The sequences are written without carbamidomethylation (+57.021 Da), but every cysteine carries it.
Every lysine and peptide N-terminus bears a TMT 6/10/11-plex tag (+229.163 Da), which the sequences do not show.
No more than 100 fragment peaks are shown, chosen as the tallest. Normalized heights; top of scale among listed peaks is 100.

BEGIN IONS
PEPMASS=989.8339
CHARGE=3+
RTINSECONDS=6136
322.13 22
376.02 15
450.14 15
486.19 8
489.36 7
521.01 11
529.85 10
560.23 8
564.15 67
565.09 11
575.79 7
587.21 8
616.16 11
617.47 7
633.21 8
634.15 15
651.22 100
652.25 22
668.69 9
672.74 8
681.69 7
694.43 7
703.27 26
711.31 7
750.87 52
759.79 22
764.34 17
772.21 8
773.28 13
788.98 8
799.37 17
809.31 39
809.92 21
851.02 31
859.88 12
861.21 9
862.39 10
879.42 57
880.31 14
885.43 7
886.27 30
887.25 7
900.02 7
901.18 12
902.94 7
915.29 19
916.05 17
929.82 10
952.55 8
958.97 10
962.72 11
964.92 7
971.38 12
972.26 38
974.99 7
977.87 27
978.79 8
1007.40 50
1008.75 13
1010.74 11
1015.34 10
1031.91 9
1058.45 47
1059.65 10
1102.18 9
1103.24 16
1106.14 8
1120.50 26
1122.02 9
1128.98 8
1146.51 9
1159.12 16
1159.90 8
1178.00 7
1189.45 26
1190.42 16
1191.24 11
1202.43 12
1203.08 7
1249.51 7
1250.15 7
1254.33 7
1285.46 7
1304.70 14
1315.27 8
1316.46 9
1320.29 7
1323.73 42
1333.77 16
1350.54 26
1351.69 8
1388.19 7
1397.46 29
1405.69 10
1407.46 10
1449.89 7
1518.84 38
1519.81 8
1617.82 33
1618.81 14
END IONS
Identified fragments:
  322.13 y2
  450.14 y3
  564.15 y4
  651.22 y5
  764.34 y6
  879.42 y7
  1007.40 y8
  1120.50 y9
  1249.51 y10
  1350.54 y11
  773.28 b5
  886.27 b6
  1058.45 b8
  1189.45 b9
  1405.69 b11
  1518.84 b12
  759.79 b12++
  1617.82 b13
  809.31 b13++
  859.88 b14++
  1159.12 b19++
  1202.43 b20++
  1323.73 b22++
  633.21 y5-H2O
  1146.51 y20-H2O++
  750.87 b12-H2O++
  851.02 b14-H2O++
  972.26 b16-H2O++
  1388.19 b23-H2O++
  565.09 y4 isotope
  652.25 y5 isotope
  880.31 y7 isotope
  887.25 b6 isotope
  1059.65 b8 isotope
  1190.42 b9 isotope
  1351.69 y11 isotope
  1519.81 b12 isotope
  1618.81 b13 isotope
Possible sequences:
#1 ELADDITAMDTLVTELQDLSNQFR	0.99
Modified residues: only the fixed ones | Monoisotopic mass: 2966.4746 Da | Error: +1.8 ppm | Share of listed intensity explained: 60% | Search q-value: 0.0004 | Source protein: Tetratricopeptide repeat protein 27 (TTC27, Q6P3X3) | Species: Homo sapiens | Residues the ladder does not order: E1-D5, T7-A8, D10-T11, F23-R24

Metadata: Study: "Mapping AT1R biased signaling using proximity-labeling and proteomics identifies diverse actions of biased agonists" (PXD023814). The biological material was derived from Homo sapiens. Conditions of this sample: material: cells (streptavidin-enriched proximity-labeled proteins); genotype: doxycycline-inducible AT1R-APEX overexpression; extract: biotin-streptavidin enrichment; method: TMT multiplexed labeling, Orbitrap. Protease used: trypsin. For these spectra the fragmentation method was CID. Expect fragment mass errors of up to 0.5 m/z.